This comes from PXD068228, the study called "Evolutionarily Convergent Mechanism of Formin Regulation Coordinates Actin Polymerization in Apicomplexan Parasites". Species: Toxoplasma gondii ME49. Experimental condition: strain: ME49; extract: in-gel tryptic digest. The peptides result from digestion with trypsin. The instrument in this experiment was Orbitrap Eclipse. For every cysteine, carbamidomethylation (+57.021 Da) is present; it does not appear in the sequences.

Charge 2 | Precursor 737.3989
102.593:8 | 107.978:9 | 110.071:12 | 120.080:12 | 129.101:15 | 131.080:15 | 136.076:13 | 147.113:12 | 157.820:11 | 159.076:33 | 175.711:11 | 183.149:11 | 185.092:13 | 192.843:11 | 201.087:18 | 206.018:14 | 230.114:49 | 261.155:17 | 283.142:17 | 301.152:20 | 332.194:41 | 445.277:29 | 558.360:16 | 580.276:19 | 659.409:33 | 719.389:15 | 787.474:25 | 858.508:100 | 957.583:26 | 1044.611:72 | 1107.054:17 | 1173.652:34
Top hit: SAAAESVAQTIIAGGK, probability 0.99
Mods: none; Elemental formula: C62H108N18O23; Precursor error: -0.2 ppm; Matched intensity: 77%; Cleavages seen: 13 of 15; Protein: Sec7 domain-containing protein (TGME49_232190, A0A125YQ40); Observed mass: 1472.783 Da; Residues whose order the peaks leave open: S1-A2
Peaks accounted for:
ion	m/z
y(9)	858.508
y(11)	1044.611
b(3)	230.114
y(4)	332.194
y(12)	1173.652
y(7)	659.409
b(2)	159.076
y(5)	445.277
y(10)	957.583
y(8)	787.474
b(4)	301.152
int(AE)	201.087
y(3)	261.155
b(4)-H2O	283.142
y(6)	558.360
y(1)-H2O	129.101
a(2)	131.080
y(1)	147.113